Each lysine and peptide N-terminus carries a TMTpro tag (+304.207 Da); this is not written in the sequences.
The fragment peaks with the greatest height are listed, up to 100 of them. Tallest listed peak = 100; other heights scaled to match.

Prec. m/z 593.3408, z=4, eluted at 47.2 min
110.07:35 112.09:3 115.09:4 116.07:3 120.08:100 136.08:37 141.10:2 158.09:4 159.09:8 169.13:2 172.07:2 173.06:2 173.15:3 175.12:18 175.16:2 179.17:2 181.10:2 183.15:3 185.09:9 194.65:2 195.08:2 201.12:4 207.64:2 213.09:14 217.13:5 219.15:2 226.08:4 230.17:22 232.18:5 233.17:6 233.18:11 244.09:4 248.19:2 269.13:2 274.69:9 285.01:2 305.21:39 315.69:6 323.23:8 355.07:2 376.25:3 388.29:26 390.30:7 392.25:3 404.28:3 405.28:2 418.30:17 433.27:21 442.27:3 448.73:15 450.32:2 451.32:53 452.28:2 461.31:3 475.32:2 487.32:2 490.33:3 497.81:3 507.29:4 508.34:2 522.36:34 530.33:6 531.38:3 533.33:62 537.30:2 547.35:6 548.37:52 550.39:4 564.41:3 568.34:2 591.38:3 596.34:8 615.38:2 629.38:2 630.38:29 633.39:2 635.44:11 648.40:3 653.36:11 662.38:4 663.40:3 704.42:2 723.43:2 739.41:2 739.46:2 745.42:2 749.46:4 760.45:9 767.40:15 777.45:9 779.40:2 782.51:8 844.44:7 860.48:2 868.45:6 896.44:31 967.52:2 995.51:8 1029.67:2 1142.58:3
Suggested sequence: LDPFADGGKTPDPK, probability 99%
Mods: only the fixed ones; Matched intensity: 44%; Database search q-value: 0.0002; Protein match: Splicing factor 3B subunit 1 (SF3B1, O75533); Position in protein: 133-146; Taxon: Homo sapiens
Ions assigned: 451.32 is y(1) | 548.37 is y(2) | 274.69 is y(2)^2 | 663.40 is y(3) | 760.45 is y(4) | 704.42 is y(8)^2 | 418.30 is b(1) | 533.33 is b(2) | 630.38 is b(3) | 777.45 is b(4) | 390.30 is a(1) | 749.46 is a(4) | 244.09 is int. ADG | 547.35 is int. GGK | 648.40 is int. GGKT | 662.38 is int. DGGK | 120.08 is F immonium | 305.21 is tag ion

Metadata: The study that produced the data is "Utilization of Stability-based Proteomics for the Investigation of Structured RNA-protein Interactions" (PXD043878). Biological source: Homo sapiens. Sample conditions: strain: LNCaP; material: nuclear lysate. Enzyme: trypsin. Mass spectrometer: Orbitrap Exploris 480. Fragmentation method: HCD.